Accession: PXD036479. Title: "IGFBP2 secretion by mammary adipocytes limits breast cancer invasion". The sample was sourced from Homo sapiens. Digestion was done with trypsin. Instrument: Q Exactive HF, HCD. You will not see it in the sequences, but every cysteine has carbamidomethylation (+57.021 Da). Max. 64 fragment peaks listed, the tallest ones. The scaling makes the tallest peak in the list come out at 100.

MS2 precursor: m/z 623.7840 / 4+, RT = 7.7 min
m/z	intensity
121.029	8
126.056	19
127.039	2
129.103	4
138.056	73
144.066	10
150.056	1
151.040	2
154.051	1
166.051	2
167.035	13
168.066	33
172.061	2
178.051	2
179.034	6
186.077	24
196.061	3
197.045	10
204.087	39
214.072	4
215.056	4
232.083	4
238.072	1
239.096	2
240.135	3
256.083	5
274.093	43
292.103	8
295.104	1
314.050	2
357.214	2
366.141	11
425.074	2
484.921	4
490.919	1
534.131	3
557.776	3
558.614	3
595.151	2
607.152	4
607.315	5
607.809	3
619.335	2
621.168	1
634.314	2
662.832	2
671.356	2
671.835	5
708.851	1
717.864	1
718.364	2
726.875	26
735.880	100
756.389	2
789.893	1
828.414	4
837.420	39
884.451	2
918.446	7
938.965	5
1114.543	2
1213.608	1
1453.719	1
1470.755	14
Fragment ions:
129.103: y1-H2O
138.056: oxonium HexNAc fragment
144.066: oxonium HexNAc fragment
168.066: oxonium HexNAc-2H2O
186.077: oxonium HexNAc-H2O
204.087: oxonium HexNAc
240.135: b2-H2O
274.093: oxonium NeuAc-H2O
292.103: oxonium NeuAc
357.214: b3
366.141: oxonium HexHexNAc
490.919: Y0+++
557.776: y9++
558.614: Y1+++
607.315: y10++
619.335: y5
634.314: b10++
662.832: b11++
671.356: y11++
735.880: Y0++
756.389: y6
837.420: Y1++
884.451: y7
1114.543: y9
1213.608: y10
1470.755: Y0
Candidates: {"EKVT(O-HexNAc2Hex2NeuAc1)EQHRQMGK": "90%"}
PTMs: O-linked sugar of composition HexNAc2Hex2NeuAc1 on T4
Chemical formula: C99H166N24O48S
Calculated mass: 2491.1007 Da
Share of listed intensity explained: 72%
Bonds covered: 8 of 11
Source protein: Insulin-like growth factor-binding protein 2 (IGFBP2, P18065)
Species: Homo sapiens
Measured neutral mass: 2491.107 Da